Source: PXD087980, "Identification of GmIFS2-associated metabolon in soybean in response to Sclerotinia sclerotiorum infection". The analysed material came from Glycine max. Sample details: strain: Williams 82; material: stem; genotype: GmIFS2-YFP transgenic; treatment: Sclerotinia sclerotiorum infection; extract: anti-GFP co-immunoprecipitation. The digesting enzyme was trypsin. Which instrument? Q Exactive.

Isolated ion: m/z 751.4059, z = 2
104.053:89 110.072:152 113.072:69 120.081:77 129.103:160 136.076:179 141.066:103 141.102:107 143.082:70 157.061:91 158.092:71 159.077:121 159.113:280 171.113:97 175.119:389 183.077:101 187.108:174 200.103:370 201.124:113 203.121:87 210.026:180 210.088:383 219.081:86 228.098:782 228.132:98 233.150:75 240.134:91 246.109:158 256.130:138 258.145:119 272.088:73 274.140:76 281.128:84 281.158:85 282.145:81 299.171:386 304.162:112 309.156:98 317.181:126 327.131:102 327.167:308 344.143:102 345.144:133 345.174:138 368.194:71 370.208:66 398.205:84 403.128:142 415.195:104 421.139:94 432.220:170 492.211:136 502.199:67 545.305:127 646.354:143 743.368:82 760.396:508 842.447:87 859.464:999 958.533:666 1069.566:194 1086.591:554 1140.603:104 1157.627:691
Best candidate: ASSVAQVVNTLQER 99%
Mods: none
Formula: C62H108N20O23
Monoisotopic mass: 1500.7896 Da
Intensity explained: 71%
Cleavages seen: 12 of 13
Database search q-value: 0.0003
Protein: ATP synthase subunit alpha, chloroplastic (atpA, Q2PMS8)
Location: 203-216
Protein's organism: Glycine max
Neutral mass: 1500.797 Da
Residues whose order the peaks leave open: A1-S2
Peak labels:
104.053 89 ?
110.072 152 ?
113.072 69 ?
120.081 77 ?
129.103 160 ?
136.076 179 ?
141.066 103 b2-H2O
141.102 107 ?
143.082 70 ?
157.061 91 ?
158.092 71 y1-NH3
159.077 121 b2
159.113 280 int SV-CO
171.113 97 int VA
175.119 389 y1
183.077 101 ?
187.108 174 int SV
200.103 370 int AQ
201.124 113 ?
203.121 87 ?
210.026 180 ?
210.088 383 ?
219.081 86 ?
228.098 782 b3-H2O
228.132 98 ?
233.150 75 ?
240.134 91 int SVA-H2O
246.109 158 b3
256.130 138 int SSV-H2O
258.145 119 int SVA
272.088 73 ?
274.140 76 int SSV
281.128 84 ?
281.158 85 ?
282.145 81 ?
299.171 386 int VAQ
304.162 112 y2
309.156 98 ?
317.181 126 a4
327.131 102 ?
327.167 308 b4-H2O
344.143 102 ?
345.144 133 ?
345.174 138 b4
368.194 71 ?
370.208 66 ?
398.205 84 b5-H2O
403.128 142 ?
415.195 104 y3-NH3
421.139 94 ?
432.220 170 y3
492.211 136 ?
502.199 67 ?
545.305 127 y4
646.354 143 y5
743.368 82 y6-NH3
760.396 508 y6
842.447 87 ?
859.464 999 y7
958.533 666 y8
1069.566 194 y9-NH3
1086.591 554 y9
1140.603 104 y10-NH3
1157.627 691 y10